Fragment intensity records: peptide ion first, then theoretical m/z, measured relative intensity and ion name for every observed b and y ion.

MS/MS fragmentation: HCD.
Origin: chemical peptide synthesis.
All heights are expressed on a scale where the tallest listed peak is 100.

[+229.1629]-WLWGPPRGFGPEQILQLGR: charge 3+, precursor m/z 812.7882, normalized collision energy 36
175.119 71 y1
232.140 17 y2
345.224 17 y3
416.250 90 b1
473.283 12 y4
527.306 6 y9(2+)
529.334 81 b2
555.817 4 y10(2+)
561.824 29 b7(2+)
586.367 31 y5
590.335 6 b8(2+)
663.869 8 b9(2+)
692.380 29 b10(2+)
699.451 23 y6
715.413 42 b3
735.912 2 y13(2+)
740.906 6 b11(2+)
772.434 90 b4
784.439 10 y14(2+)
805.427 44 b12(2+)
827.510 38 y7
832.965 38 y15(2+)
861.476 69 y16(2+)
869.457 85 b13(2+)
925.999 48 b14(2+)
954.516 100 y17(2+)
956.552 12 y8
966.540 4 b6
982.541 33 b15(2+)
1011.058 98 y18(2+)
1046.570 29 b16(2+)
1053.605 31 y9
1103.112 6 b17(2+)
1110.627 40 y10
1131.623 35 b18(2+)
1257.695 12 y11
1314.716 42 y12

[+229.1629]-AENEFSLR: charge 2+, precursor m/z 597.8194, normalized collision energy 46
175.119 73 y1
288.203 9 y2
301.207 23 b1
375.235 10 y3
430.250 36 b2
522.303 28 y4
544.293 62 b3
651.346 5 y5
673.335 100 b4
765.389 17 y6
820.404 22 b5
894.432 7 y7
907.436 9 b6

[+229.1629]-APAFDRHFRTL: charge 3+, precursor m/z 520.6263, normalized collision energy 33
132.102 3 y1
233.150 10 y2
301.207 26 b1
337.193 10 y5(2+)
389.251 4 y3
415.243 100 y6(2+)
444.250 42 b6(2+)
469.297 18 b3
472.757 3 y7(2+)
512.780 16 b7(2+)
536.319 14 y4
546.291 1 y8(2+)
586.314 8 b8(2+)
616.366 7 b4
630.336 23 y10(2+)
673.378 27 y5
731.393 44 b5

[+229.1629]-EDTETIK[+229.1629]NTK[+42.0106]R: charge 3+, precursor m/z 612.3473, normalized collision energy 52
175.119 100 y1
345.224 19 y2
359.213 41 b1
446.272 9 y3
474.240 85 b2
560.315 10 y4
575.287 22 b3
638.363 2 b7(2+)
681.401 3 y9(2+)
704.330 42 b4
805.378 23 b5
918.462 7 b6

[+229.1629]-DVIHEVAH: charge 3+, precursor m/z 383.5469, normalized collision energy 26
156.077 85 y1
227.114 27 y2
228.116 2 y4(2+)
296.646 70 y5(2+)
326.182 15 y3
345.197 35 b1
347.708 55 b4(2+)
353.188 4 y6(2+)
402.722 5 y7(2+)
412.229 84 b5(2+)
444.266 100 b2
455.225 32 y4
461.763 25 b6(2+)
497.282 15 b7(2+)
557.350 81 b3
592.284 18 y5
694.409 3 b4
823.451 1 b5

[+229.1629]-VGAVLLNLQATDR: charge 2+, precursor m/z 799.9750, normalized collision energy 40
175.119 100 y1
290.146 8 y2
329.239 37 b1
386.260 35 b2
391.194 6 y3
457.297 69 b3
462.231 13 y4
556.366 79 b4
590.289 7 y5
669.450 73 b5
703.373 9 y6
782.534 27 b6
817.416 10 y7
896.577 34 b7
930.500 12 y8
1009.661 7 b8
1043.584 13 y9
1137.719 2 b9
1142.653 8 y10
1213.690 5 y11
1270.711 28 y12

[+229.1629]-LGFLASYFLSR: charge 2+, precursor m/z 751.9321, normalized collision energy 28
175.119 54 y1
262.151 11 y2
343.254 100 b1
375.235 12 y3
400.276 34 b2
547.344 41 b3
660.428 34 b4
731.465 22 b5
772.399 20 y6
818.497 18 b6
843.436 26 y7
956.520 20 y8
981.561 26 b7
1103.588 15 y9
1128.629 25 b8
1160.610 62 y10
1241.713 17 b9
1328.745 20 b10

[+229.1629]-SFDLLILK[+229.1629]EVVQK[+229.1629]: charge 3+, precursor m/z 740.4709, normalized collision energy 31
317.202 8 b1
376.276 26 y1
504.334 22 y2
579.298 50 b3
594.889 17 y6(2+)
603.403 26 y3
651.431 22 y7(2+)
692.382 12 b4
694.950 36 b8(2+)
702.471 13 y4
707.974 16 y8(2+)
759.471 45 b9(2+)
805.466 13 b5
809.005 38 b10(2+)
821.058 69 y10(2+)
831.514 17 y5
858.539 29 b11(2+)
878.571 11 y11(2+)
918.550 8 b6
922.568 21 b12(2+)
952.105 12 y12(2+)
1031.634 100 b7

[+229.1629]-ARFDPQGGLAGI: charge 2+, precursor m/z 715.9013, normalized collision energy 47
132.102 36 y1
189.123 41 y2
260.160 5 y3
301.207 21 b1
457.308 23 b2
472.761 15 b6(2+)
501.272 26 b7(2+)
529.783 44 b8(2+)
586.325 5 b9(2+)
604.377 13 b3
719.404 100 b4
816.457 5 b5
1001.537 5 b7
1058.558 13 b8

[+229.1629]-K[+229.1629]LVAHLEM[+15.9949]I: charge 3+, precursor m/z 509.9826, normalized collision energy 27
132.102 2 y1
279.137 40 y2
294.218 2 b1(2+)
400.294 4 b3(2+)
408.180 8 y3
435.812 9 b4(2+)
504.342 100 b5(2+)
521.264 4 y4
560.884 43 b6(2+)
625.405 91 b7(2+)
698.923 9 b8(2+)

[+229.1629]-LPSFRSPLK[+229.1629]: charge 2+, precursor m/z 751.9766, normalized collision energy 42
343.254 100 b1
376.276 49 y1
415.276 2 y5(2+)
415.758 3 b5(2+)
440.307 4 b2
488.811 2 y6(2+)
489.360 6 y2
527.339 10 b3
580.853 16 y8(2+)
586.413 53 y3
673.445 34 y4
829.546 3 y5
830.509 11 b5
917.541 4 b6
976.614 2 y6
1063.646 3 y7
1127.677 3 b8
1160.699 41 y8

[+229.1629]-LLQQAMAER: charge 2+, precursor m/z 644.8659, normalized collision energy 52
175.119 86 y1
304.162 7 y2
343.254 100 b1
375.199 8 y3
456.338 83 b2
506.239 5 y4
577.276 7 y5
584.397 57 b3
705.335 2 y6
712.456 25 b4
783.493 6 b5
833.393 3 y7
946.477 3 y8